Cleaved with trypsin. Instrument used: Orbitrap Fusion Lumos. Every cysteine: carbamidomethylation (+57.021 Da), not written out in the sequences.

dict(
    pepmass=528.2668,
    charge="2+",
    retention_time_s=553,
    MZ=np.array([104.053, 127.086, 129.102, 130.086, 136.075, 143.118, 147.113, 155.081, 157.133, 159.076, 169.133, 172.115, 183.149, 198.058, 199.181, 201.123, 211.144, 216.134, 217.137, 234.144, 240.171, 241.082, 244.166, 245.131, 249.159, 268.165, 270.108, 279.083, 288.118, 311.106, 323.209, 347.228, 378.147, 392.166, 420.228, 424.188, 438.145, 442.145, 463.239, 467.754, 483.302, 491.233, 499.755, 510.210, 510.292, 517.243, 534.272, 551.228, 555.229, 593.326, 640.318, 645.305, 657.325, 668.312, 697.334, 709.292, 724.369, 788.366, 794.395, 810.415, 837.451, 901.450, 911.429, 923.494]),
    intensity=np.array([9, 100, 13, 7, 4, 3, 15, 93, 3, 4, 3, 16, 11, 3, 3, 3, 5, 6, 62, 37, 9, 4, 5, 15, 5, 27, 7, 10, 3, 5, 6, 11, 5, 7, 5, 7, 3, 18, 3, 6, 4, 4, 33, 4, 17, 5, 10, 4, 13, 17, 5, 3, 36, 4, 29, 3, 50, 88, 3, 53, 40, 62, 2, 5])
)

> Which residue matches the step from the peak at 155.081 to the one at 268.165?
gap=113.084; residue=leucine or isoleucine (L/I); residue mass=113.084

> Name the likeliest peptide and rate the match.
GPLMM[Oxidation]YISK
Estimated confidence: high, 99%

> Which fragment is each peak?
{"127.086": "a2", "155.081": "b2", "788.366": "y6", "217.137": "int. LM-CO", "901.450": "y7", "724.369": "y6-CH4SO", "837.451": "y7-CH4SO", "234.144": "y2", "657.325": "y5", "499.755": "y8²⁺", "268.165": "b3", "442.145": "int. MM[Oxidation]Y", "510.292": "y4", "593.326": "y5-CH4SO", "147.113": "y1", "245.131": "int. LM", "555.229": "int. LMM[Oxidation]Y", "129.102": "y1-H2O", "347.228": "y3", "183.149": "int. PL-CO", "279.083": "int. MM[Oxidation]", "240.171": "a3", "104.053": "immonium M", "424.188": "int. M[Oxidation]YI", "130.086": "y1-NH3", "392.166": "int. LMM[Oxidation]", "216.134": "y2-H2O", "467.754": "y8-CH4SO²⁺", "211.144": "int. PL", "311.106": "int. M[Oxidation]Y", "136.075": "immonium Y", "645.305": "b6-CH4SO", "201.123": "int. IS"}